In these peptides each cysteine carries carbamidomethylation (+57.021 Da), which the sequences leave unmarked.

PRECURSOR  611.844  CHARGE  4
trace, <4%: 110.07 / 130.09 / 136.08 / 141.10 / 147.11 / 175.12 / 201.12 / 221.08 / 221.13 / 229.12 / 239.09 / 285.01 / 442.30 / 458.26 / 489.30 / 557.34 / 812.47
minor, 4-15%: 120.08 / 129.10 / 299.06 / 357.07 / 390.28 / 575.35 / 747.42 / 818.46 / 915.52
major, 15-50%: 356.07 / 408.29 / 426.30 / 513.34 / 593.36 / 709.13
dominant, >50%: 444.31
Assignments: y1 +K = 147.11, y7 = 747.42, y8 +A = 818.46, y9 +P = 915.52, y9²⁺ = 458.26, b2 +VE = 229.12, y1-H2O = 129.10, y1-NH3 = 130.09, a2 = 201.12, imm. F = 120.08
Best match: VETGVLKPGMVVTFAPAGLTTEVK
How sure: 60%
Measured neutral mass: 2443.347 Da

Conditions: In terms of species, the sample is from Apis mellifera. The peptides come from proteins digested with trypsin. Spectra from Q Exactive.